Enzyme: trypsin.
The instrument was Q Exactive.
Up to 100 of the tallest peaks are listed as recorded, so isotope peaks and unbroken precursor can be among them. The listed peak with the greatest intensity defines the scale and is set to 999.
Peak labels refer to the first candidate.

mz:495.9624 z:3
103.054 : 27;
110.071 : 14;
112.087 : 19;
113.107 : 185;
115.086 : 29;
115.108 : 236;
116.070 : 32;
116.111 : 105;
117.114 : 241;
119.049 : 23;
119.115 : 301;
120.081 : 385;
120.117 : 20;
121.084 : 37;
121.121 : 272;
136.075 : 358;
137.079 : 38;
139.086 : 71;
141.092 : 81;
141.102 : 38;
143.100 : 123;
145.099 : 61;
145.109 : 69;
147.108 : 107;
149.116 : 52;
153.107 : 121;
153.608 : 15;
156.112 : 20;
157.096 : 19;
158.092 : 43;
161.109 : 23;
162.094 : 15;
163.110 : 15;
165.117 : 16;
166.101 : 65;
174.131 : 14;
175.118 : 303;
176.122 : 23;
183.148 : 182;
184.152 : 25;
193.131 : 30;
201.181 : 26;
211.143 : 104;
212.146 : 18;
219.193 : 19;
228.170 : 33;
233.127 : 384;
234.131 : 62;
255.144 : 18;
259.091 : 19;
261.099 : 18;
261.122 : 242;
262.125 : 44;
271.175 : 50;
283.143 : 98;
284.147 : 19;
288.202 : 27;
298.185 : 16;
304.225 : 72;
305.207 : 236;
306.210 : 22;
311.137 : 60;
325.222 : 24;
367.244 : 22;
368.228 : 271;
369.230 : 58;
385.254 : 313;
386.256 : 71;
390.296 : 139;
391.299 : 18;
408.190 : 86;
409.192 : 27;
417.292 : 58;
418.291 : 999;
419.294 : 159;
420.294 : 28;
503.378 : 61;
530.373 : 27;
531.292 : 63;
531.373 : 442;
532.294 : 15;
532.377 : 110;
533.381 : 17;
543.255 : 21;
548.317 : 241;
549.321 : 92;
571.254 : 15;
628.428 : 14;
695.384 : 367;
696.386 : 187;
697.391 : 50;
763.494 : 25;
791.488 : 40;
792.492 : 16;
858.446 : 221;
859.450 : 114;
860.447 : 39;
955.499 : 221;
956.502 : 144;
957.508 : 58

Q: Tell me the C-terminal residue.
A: Arginine [R].

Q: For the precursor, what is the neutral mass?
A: Applying (m/z − 1.00728) × 3 yields 1484.865 Da.

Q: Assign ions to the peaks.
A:
* 112.087 = immonium R-NH3
* 113.107 = reporter
* 115.108 = reporter
* 116.111 = reporter
* 117.114 = reporter
* 119.115 = reporter
* 120.117 = reporter
* 121.121 = reporter
* 136.075 = immonium Y
* 137.079 = immonium Y iso1
* 158.092 = y1-NH3
* 175.118 = y1
* 176.122 = y1 iso1
* 183.148 = int(LP-CO)
* 184.152 = int(LP-CO) iso1
* 193.131 = y3^2
* 211.143 = int(LP)
* 212.146 = int(LP) iso1
* 233.127 = int(PY-CO)
* 234.131 = int(PY-CO) iso1
* 261.122 = int(PY)
* 262.125 = int(PY) iso1
* 271.175 = y2-NH3
* 283.143 = int(YF-CO)
* 284.147 = int(YF-CO) iso1
* 288.202 = y2
* 311.137 = int(YF)
* 367.244 = y3-H2O
* 368.228 = y3-NH3
* 369.230 = y3-NH3 iso1
* 385.254 = y3
* 386.256 = y3 iso1
* 390.296 = a1
* 391.299 = a1 iso1
* 408.190 = int(PYF)
* 409.192 = int(PYF) iso1
* 418.291 = b1
* 419.294 = b1 iso1
* 420.294 = b1 iso2
* 531.292 = y4-NH3
* 531.373 = b2
* 532.294 = y4-NH3 iso1
* 532.377 = b2 iso1
* 533.381 = b2 iso2
* 548.317 = y4
* 549.321 = y4 iso1
* 571.254 = int(PYFY)
* 628.428 = b3
* 695.384 = y5
* 696.386 = y5 iso1
* 697.391 = y5 iso2
* 763.494 = a4
* 791.488 = b4
* 792.492 = b4 iso1
* 858.446 = y6
* 859.450 = y6 iso1
* 860.447 = y6 iso2
* 955.499 = y7
* 956.502 = y7 iso1
* 957.508 = y7 iso2

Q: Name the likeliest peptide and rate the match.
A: [iTRAQ8plex]-ILPYFYPIR, 99%

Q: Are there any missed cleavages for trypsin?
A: No, none.